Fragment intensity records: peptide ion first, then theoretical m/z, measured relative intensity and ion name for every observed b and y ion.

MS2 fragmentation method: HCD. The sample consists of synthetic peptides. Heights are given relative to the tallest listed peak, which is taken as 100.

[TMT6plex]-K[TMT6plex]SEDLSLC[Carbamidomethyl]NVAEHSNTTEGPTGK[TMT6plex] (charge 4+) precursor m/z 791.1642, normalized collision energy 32
(316.20 17) [y4++];
(337.73 3) [b2++];
(344.71 3) [y5++];
(376.28 22) [y1];
(402.26 5) [b3++];
(433.30 28) [y2];
(459.77 61) [b4++];
(516.31 15) [b5++];
(534.34 12) [y3];
(559.83 24) [b6++];
(616.37 19) [b7++];
(631.40 63) [y4];
(648.01 33) [b13+++];
(677.02 49) [b14+++];
(679.35 20) [y11++];
(688.42 100) [y5];
(696.38 21) [b8++];
(715.03 43) [b15+++];
(743.87 5) [y12++];
(748.72 34) [b16+++];
(753.41 56) [b9++];
(779.39 5) [y13++];
(782.40 53) [b17+++];
(802.94 43) [b10++];
(817.46 41) [y6];
(825.41 43) [b18+++];
(838.46 40) [b11++];
(844.42 37) [b19+++];
(885.94 5) [y15++];
(902.98 60) [b12++];
(918.51 41) [y7];
(965.96 5) [y16++];
(971.51 9) [b13++];
(1019.56 18) [y8];
(1122.56 5) [y19++];
(1133.60 16) [y9];
(1220.63 12) [y10]

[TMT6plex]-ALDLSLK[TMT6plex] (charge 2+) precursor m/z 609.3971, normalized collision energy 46
(301.21 53) [b1];
(376.28 44) [y1];
(414.29 17) [b2];
(489.36 19) [y2];
(529.32 100) [b3];
(576.39 19) [y3];
(642.40 19) [b4];
(689.48 15) [y4];
(729.43 25) [b5];
(804.50 5) [y5];
(842.52 4) [b6];
(917.59 3) [y6]

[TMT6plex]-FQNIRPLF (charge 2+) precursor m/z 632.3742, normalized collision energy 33
(166.09 4) [y1];
(279.17 5) [y2];
(376.22 34) [y3];
(377.24 29) [b1];
(444.26 2) [y7++];
(444.77 100) [b5++];
(493.29 5) [b6++];
(505.30 14) [b2];
(532.32 7) [y4];
(549.83 34) [b7++];
(619.34 33) [b3];
(645.41 6) [y5];
(732.42 15) [b4];
(759.45 6) [y6];
(887.51 13) [y7];
(888.53 14) [b5]

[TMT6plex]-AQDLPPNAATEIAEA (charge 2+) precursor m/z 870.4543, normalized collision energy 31
(219.10 2) [y2];
(290.13 2) [y3];
(301.21 2) [b1];
(403.22 2) [y4];
(429.27 1) [b2];
(544.29 24) [b3];
(657.38 100) [b4];
(754.43 10) [b5];
(965.53 9) [b7];
(1036.56 8) [b8];
(1083.53 5) [y11];
(1107.60 11) [b9];
(1208.65 2) [b10];
(1337.69 8) [b11];
(1450.77 2) [b12]

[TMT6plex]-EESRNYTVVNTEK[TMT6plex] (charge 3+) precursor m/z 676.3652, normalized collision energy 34
(359.21 18) [b1];
(360.71 5) [y4++];
(366.20 26) [b4++];
(376.28 68) [y1];
(423.22 16) [b5++];
(488.26 37) [b2];
(504.75 7) [b6++];
(505.32 39) [y2];
(555.27 45) [b7++];
(575.29 7) [b3];
(604.81 65) [b8++];
(606.37 48) [y3];
(654.34 51) [b9++];
(711.36 48) [b10++];
(720.41 100) [y4];
(731.39 13) [b4];
(761.89 15) [b11++];
(770.42 54) [y11++];
(819.48 55) [y5];
(826.41 20) [b12++];
(834.94 20) [y12++];
(918.55 13) [y6];
(1019.59 9) [y7];
(1296.70 5) [y9]

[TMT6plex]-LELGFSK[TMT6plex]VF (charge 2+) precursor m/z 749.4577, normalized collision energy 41
(343.25 52) [b1];
(472.30 100) [b2];
(585.38 32) [b3];
(617.38 23) [b7++];
(622.41 15) [y3];
(642.40 43) [b4];
(666.92 6) [b8++];
(709.44 21) [y4];
(789.47 26) [b5];
(856.51 8) [y5];
(876.50 15) [b6];
(913.53 21) [y6];
(1026.62 13) [y7];
(1155.66 10) [y8]

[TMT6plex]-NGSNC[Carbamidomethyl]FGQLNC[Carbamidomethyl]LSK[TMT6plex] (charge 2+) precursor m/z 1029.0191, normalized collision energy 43
(344.21 100) [b1];
(376.28 81) [y1];
(401.23 51) [b2];
(463.31 96) [y2];
(488.27 46) [b3];
(576.39 33) [y3];
(602.31 75) [b4];
(736.42 31) [y4];
(762.34 52) [b5];
(850.47 28) [y5];
(909.41 30) [b6];
(963.55 16) [y6];
(966.43 42) [b7];
(1091.61 4) [y7];
(1094.49 39) [b8];
(1148.63 10) [y8];
(1207.57 8) [b9];
(1321.62 9) [b10]